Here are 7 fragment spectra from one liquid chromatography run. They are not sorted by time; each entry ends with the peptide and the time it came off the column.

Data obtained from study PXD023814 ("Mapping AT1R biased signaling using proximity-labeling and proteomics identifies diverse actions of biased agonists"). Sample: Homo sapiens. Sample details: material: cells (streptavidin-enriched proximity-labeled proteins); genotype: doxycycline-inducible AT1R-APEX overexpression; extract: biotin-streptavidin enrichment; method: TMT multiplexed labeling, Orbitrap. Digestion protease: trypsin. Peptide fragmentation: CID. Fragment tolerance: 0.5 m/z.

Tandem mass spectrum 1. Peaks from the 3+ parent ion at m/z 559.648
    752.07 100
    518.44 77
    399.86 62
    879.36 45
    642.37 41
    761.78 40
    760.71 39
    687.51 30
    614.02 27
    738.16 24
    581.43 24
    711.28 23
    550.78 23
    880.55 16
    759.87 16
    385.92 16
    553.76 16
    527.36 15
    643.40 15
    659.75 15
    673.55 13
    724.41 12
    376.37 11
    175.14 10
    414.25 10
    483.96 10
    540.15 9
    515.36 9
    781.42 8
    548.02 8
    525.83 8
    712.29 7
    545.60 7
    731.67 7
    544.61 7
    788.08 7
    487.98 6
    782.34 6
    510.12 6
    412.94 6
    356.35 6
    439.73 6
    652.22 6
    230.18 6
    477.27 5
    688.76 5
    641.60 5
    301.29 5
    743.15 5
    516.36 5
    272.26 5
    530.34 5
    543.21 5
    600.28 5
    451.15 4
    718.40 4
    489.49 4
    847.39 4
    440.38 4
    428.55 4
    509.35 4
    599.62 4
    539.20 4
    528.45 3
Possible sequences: {"(+229.16)-ALIDRPAPYFER": "99%"}
Explained peaks:
    752.07 100 b(11)++
    518.44 77 y(8)++
    399.86 62 b(5)++
    879.36 45 y(7)
    642.37 41 b(4)
    761.78 40 unknown
    760.71 39 unknown
    687.51 30 b(10)++
    614.02 27 b(9)++
    738.16 24 unknown
    581.43 24 unknown
    711.28 23 y(5)
    550.78 23 unknown
    880.55 16 y(7) isotope
    759.87 16 unknown
    385.92 16 unknown
    553.76 16 prec-H2O+++
    527.36 15 b(3)
    643.40 15 b(4) isotope
    659.75 15 unknown
    673.55 13 unknown
    724.41 12 unknown
    376.37 11 unknown
    175.14 10 y(1)
    414.25 10 b(2)
    483.96 10 b(7)++
    540.15 9 unknown
    515.36 9 unknown
    781.42 8 b(5)-NH3
    548.02 8 unknown
    525.83 8 unknown
    712.29 7 y(5) isotope
    545.60 7 unknown
    731.67 7 unknown
    544.61 7 unknown
    788.08 7 unknown
    487.98 6 unknown
    782.34 6 unknown
    510.12 6 unknown
    412.94 6 unknown
    356.35 6 unknown
    439.73 6 unknown
    652.22 6 unknown
    230.18 6 unknown
    477.27 5 unknown
    688.76 5 unknown
    641.60 5 unknown
    301.29 5 b(1)
    743.15 5 unknown
    516.36 5 unknown
    272.26 5 unknown
    530.34 5 unknown
    543.21 5 unknown
    600.28 5 unknown
    451.15 4 y(3)
    718.40 4 unknown
    489.49 4 unknown
    847.39 4 unknown
    440.38 4 y(7)++
    428.55 4 unknown
    509.35 4 unknown
    599.62 4 unknown
    539.20 4 unknown
    528.45 3 b(3) isotope
Retention time: 31.2 min

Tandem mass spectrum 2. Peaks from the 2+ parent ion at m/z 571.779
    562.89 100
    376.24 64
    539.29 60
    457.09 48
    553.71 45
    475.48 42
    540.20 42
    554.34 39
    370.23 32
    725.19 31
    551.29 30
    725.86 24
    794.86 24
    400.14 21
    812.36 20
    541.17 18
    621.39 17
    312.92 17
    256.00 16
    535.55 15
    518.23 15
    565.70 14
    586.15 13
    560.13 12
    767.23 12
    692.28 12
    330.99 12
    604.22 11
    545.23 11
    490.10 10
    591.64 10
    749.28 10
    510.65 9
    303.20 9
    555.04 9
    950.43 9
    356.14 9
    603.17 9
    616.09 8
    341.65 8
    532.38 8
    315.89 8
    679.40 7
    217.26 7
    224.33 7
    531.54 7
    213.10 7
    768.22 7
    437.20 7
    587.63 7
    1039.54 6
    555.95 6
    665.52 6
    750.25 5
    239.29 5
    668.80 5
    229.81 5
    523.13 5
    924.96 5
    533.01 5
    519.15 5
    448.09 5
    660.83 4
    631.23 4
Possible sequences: {"NDTSGEYK(+229.16)": "99%"}
Explained peaks:
    562.89 100 prec-H2O++
    376.24 64 y(1)
    539.29 60 y(2)
    457.09 48 b(5)-H2O or y(6)++
    553.71 45 unknown
    475.48 42 unknown
    540.20 42 unknown
    554.34 39 unknown
    370.23 32 unknown
    725.19 31 y(4)
    551.29 30 unknown
    725.86 24 unknown
    794.86 24 unknown
    400.14 21 b(4)-H2O
    812.36 20 y(5)
    541.17 18 unknown
    621.39 17 unknown
    312.92 17 unknown
    256.00 16 unknown
    535.55 15 unknown
    518.23 15 unknown
    565.70 14 unknown
    586.15 13 b(6)-H2O
    560.13 12 unknown
    767.23 12 b(7)
    692.28 12 unknown
    330.99 12 b(3)
    604.22 11 b(6)
    545.23 11 unknown
    490.10 10 unknown
    591.64 10 unknown
    749.28 10 b(7)-H2O
    510.65 9 unknown
    303.20 9 a(3)
    555.04 9 unknown
    950.43 9 unknown
    356.14 9 unknown
    603.17 9 unknown
    616.09 8 unknown
    341.65 8 unknown
    532.38 8 unknown
    315.89 8 unknown
    679.40 7 unknown
    217.26 7 unknown
    224.33 7 unknown
    531.54 7 unknown
    213.10 7 b(2)-NH3
    768.22 7 b(7) isotope
    437.20 7 unknown
    587.63 7 unknown
    1039.54 6 unknown
    555.95 6 unknown
    665.52 6 unknown
    750.25 5 unknown
    239.29 5 unknown
    668.80 5 unknown
    229.81 5 unknown
    523.13 5 unknown
    924.96 5 unknown
    533.01 5 unknown
    519.15 5 unknown
    448.09 5 unknown
    660.83 4 unknown
    631.23 4 unknown
Retention time: 4.5 min

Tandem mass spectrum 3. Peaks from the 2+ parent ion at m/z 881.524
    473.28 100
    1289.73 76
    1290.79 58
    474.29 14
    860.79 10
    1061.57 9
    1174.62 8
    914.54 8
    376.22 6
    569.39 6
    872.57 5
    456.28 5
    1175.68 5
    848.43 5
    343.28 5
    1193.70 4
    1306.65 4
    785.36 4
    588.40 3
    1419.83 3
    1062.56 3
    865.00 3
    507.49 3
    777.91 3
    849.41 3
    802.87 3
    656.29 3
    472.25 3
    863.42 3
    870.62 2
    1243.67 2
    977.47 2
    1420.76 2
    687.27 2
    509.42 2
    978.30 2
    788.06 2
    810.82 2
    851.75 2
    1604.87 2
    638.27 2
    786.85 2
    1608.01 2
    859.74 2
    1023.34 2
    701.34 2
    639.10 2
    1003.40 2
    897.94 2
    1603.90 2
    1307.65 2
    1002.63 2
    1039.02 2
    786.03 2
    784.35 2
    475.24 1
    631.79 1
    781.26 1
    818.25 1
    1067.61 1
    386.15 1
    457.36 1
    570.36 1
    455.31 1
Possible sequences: {"(+229.16)-IILSEEFIDPK(+229.16)": "99%"}
Explained peaks:
    473.28 100 y(2)
    1289.73 76 b(9)
    1290.79 58 b(9) isotope
    474.29 14 y(2) isotope
    860.79 10 unknown
    1061.57 9 b(7)
    1174.62 8 b(8)
    914.54 8 b(6)
    376.22 6 y(1)
    569.39 6 b(3)
    872.57 5 prec-H2O++
    456.28 5 unknown
    1175.68 5 unknown
    848.43 5 y(5)
    343.28 5 b(1)
    1193.70 4 y(8)
    1306.65 4 y(9)
    785.36 4 b(5)
    588.40 3 y(3)
    1419.83 3 y(10)
    1062.56 3 b(7) isotope
    865.00 3 unknown
    507.49 3 unknown
    777.91 3 unknown
    849.41 3 y(5) isotope
    802.87 3 unknown
    656.29 3 b(4)
    472.25 3 unknown
    863.42 3 unknown
    870.62 2 unknown
    1243.67 2 unknown
    977.47 2 y(6)
    1420.76 2 y(10) isotope
    687.27 2 unknown
    509.42 2 unknown
    978.30 2 unknown
    788.06 2 unknown
    810.82 2 unknown
    851.75 2 unknown
    1604.87 2 unknown
    638.27 2 unknown
    786.85 2 unknown
    1608.01 2 unknown
    859.74 2 unknown
    1023.34 2 unknown
    701.34 2 unknown
    639.10 2 unknown
    1003.40 2 unknown
    897.94 2 unknown
    1603.90 2 unknown
    1307.65 2 y(9) isotope
    1002.63 2 unknown
    1039.02 2 unknown
    786.03 2 unknown
    784.35 2 unknown
    475.24 1 unknown
    631.79 1 unknown
    781.26 1 unknown
    818.25 1 unknown
    1067.61 1 unknown
    386.15 1 unknown
    457.36 1 unknown
    570.36 1 unknown
    455.31 1 unknown
Retention time: 76.1 min

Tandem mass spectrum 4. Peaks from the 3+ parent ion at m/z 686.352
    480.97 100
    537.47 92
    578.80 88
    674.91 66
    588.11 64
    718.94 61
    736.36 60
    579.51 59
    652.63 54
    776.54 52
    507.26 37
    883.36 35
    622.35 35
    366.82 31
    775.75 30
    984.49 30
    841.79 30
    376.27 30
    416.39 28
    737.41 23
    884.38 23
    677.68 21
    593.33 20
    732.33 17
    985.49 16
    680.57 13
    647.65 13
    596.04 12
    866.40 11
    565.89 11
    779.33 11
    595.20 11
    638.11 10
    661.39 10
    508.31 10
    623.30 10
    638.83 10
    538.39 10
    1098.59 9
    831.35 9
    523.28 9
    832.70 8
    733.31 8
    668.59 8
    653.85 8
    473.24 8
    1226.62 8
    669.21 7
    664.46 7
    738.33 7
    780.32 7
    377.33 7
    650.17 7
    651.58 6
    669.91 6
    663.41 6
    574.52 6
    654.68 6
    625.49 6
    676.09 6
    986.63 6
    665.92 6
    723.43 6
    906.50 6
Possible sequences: {"(+229.16)-SYDHVELTFNDMK(+229.16)": "99%"}
Explained peaks:
    480.97 100 b(6)++
    537.47 92 b(7)++
    578.80 88 b(8)-H2O++
    674.91 66 unknown
    588.11 64 b(8)++
    718.94 61 unknown
    736.36 60 y(4)
    579.51 59 unknown
    652.63 54 unknown
    776.54 52 unknown
    507.26 37 y(2)
    883.36 35 y(5)
    622.35 35 y(3)
    366.82 31 b(4)++
    775.75 30 b(11)++
    984.49 30 y(6)
    841.79 30 b(12)++
    376.27 30 y(1)
    416.39 28 b(5)++
    737.41 23 y(4) isotope
    884.38 23 y(5) isotope
    677.68 21 unknown
    593.33 20 unknown
    732.33 17 b(4)
    985.49 16 y(6) isotope
    680.57 13 prec-H2O+++
    647.65 13 unknown
    596.04 12 unknown
    866.40 11 y(5)-NH3
    565.89 11 unknown
    779.33 11 unknown
    595.20 11 b(3)
    638.11 10 unknown
    661.39 10 b(9)++
    508.31 10 y(2) isotope
    623.30 10 y(3) isotope
    638.83 10 unknown
    538.39 10 unknown
    1098.59 9 unknown
    831.35 9 b(5)
    523.28 9 unknown
    832.70 8 unknown
    733.31 8 b(4) isotope
    668.59 8 unknown
    653.85 8 unknown
    473.24 8 unknown
    1226.62 8 y(8)
    669.21 7 unknown
    664.46 7 unknown
    738.33 7 unknown
    780.32 7 unknown
    377.33 7 y(1) isotope
    650.17 7 unknown
    651.58 6 unknown
    669.91 6 unknown
    663.41 6 y(9)++
    574.52 6 unknown
    654.68 6 unknown
    625.49 6 unknown
    676.09 6 unknown
    986.63 6 unknown
    665.92 6 unknown
    723.43 6 unknown
    906.50 6 unknown
Retention time: 44.4 min

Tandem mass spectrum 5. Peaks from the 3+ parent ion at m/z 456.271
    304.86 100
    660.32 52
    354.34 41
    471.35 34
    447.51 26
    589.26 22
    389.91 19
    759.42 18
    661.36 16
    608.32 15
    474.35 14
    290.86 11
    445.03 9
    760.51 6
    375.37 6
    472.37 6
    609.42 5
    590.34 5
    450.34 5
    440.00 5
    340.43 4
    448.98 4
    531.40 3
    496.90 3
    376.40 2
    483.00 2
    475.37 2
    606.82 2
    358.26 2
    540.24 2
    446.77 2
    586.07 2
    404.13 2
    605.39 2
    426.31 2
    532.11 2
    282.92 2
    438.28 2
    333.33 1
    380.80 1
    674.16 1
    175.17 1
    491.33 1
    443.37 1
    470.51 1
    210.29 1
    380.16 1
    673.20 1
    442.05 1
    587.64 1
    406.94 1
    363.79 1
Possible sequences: {"(+229.16)-GALHVADVSLR": "99%"}
Explained peaks:
    304.86 100 b(4)++
    660.32 52 y(6)
    354.34 41 b(5)++
    471.35 34 b(3)
    447.51 26 b(7)++
    589.26 22 y(5)
    389.91 19 b(6)++
    759.42 18 y(7)
    661.36 16 y(6) isotope
    608.32 15 b(4)
    474.35 14 y(4)
    290.86 11 unknown
    445.03 9 unknown
    760.51 6 unknown
    375.37 6 unknown
    472.37 6 b(3) isotope
    609.42 5 b(4) isotope
    590.34 5 unknown
    450.34 5 prec-H2O+++
    440.00 5 unknown
    340.43 4 unknown
    448.98 4 y(8)++
    531.40 3 b(9)-H2O++
    496.90 3 unknown
    376.40 2 unknown
    483.00 2 unknown
    475.37 2 y(4) isotope
    606.82 2 unknown
    358.26 2 b(2)
    540.24 2 b(9)++
    446.77 2 unknown
    586.07 2 unknown
    404.13 2 unknown
    605.39 2 unknown
    426.31 2 unknown
    532.11 2 unknown
    282.92 2 unknown
    438.28 2 unknown
    333.33 1 unknown
    380.80 1 unknown
    674.16 1 unknown
    175.17 1 unknown
    491.33 1 unknown
    443.37 1 unknown
    470.51 1 unknown
    210.29 1 unknown
    380.16 1 unknown
    673.20 1 unknown
    442.05 1 unknown
    587.64 1 unknown
    406.94 1 unknown
    363.79 1 unknown
Retention time: 22.5 min

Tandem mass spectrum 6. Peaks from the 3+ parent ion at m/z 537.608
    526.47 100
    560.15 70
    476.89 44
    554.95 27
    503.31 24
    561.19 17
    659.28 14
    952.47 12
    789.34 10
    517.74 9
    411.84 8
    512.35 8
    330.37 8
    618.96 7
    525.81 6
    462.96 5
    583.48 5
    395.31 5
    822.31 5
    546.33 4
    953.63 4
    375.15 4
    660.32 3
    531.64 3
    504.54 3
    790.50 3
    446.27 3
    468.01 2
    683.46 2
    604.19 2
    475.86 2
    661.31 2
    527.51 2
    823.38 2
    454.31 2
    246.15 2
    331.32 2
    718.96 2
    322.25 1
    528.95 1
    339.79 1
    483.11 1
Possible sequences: {"(+229.16)-TWSGQYVGGAEAR": "99%"}
Explained peaks:
    526.47 100 b(7)++
    560.15 70 y(6)
    476.89 44 b(6)++
    554.95 27 b(8)++
    503.31 24 y(5)
    561.19 17 y(6) isotope
    659.28 14 y(7)
    952.47 12 b(6)
    789.34 10 b(5)
    517.74 9 b(7)-H2O++ or b(7)-NH3++
    411.84 8 y(8)++
    512.35 8 unknown
    330.37 8 y(7)++
    618.96 7 b(10)++
    525.81 6 unknown
    462.96 5 unknown
    583.48 5 b(9)++
    395.31 5 unknown
    822.31 5 y(8)
    546.33 4 unknown
    953.63 4 b(6) isotope
    375.15 4 y(3)
    660.32 3 y(7) isotope
    531.64 3 prec-H2O+++
    504.54 3 unknown
    790.50 3 b(5) isotope
    446.27 3 y(4)
    468.01 2 unknown
    683.46 2 b(11)++
    604.19 2 b(3)
    475.86 2 y(9)++
    661.31 2 unknown
    527.51 2 unknown
    823.38 2 y(8) isotope
    454.31 2 unknown
    246.15 2 y(2)
    331.32 2 unknown
    718.96 2 unknown
    322.25 1 unknown
    528.95 1 unknown
    339.79 1 unknown
    483.11 1 unknown
Retention time: 14.6 min

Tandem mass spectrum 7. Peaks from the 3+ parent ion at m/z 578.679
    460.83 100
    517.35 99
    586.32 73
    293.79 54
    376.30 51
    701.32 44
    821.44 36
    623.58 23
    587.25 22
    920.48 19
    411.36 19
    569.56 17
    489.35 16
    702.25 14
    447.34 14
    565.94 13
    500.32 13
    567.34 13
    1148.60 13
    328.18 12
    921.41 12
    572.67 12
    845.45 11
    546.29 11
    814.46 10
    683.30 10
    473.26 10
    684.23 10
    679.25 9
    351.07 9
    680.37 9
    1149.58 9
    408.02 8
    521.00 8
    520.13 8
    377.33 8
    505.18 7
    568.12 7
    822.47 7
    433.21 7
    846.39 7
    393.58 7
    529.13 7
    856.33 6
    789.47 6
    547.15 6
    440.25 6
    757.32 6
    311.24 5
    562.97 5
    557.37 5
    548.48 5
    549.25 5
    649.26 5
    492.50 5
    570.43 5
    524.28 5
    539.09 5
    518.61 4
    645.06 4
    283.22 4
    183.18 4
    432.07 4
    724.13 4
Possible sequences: {"(+229.16)-QAATGYVIDPIK(+229.16)": "99%"}
Explained peaks:
    460.83 100 b(7)++
    517.35 99 b(8)++
    586.32 73 y(3)
    293.79 54 y(3)++
    376.30 51 y(1)
    701.32 44 y(4)
    821.44 36 b(6)
    623.58 23 b(10)++
    587.25 22 y(3) isotope
    920.48 19 b(7)
    411.36 19 b(6)++
    569.56 17 unknown
    489.35 16 y(2)
    702.25 14 y(4) isotope
    447.34 14 unknown
    565.94 13 b(9)-H2O++
    500.32 13 b(3)
    567.34 13 y(8)++
    1148.60 13 b(9)
    328.18 12 unknown
    921.41 12 b(7) isotope
    572.67 12 prec-H2O+++
    845.45 11 unknown
    546.29 11 unknown
    814.46 10 y(5)
    683.30 10 unknown
    473.26 10 unknown
    684.23 10 unknown
    679.25 9 unknown
    351.07 9 unknown
    680.37 9 unknown
    1149.58 9 b(9) isotope
    408.02 8 y(5)++
    521.00 8 unknown
    520.13 8 unknown
    377.33 8 y(1) isotope
    505.18 7 unknown
    568.12 7 unknown
    822.47 7 b(6) isotope
    433.21 7 unknown
    846.39 7 unknown
    393.58 7 unknown
    529.13 7 unknown
    856.33 6 unknown
    789.47 6 unknown
    547.15 6 unknown
    440.25 6 unknown
    757.32 6 unknown
    311.24 5 unknown
    562.97 5 unknown
    557.37 5 unknown
    548.48 5 unknown
    549.25 5 unknown
    649.26 5 unknown
    492.50 5 unknown
    570.43 5 unknown
    524.28 5 unknown
    539.09 5 y(7)++
    518.61 4 unknown
    645.06 4 unknown
    283.22 4 unknown
    183.18 4 unknown
    432.07 4 unknown
    724.13 4 unknown
Retention time: 43.7 min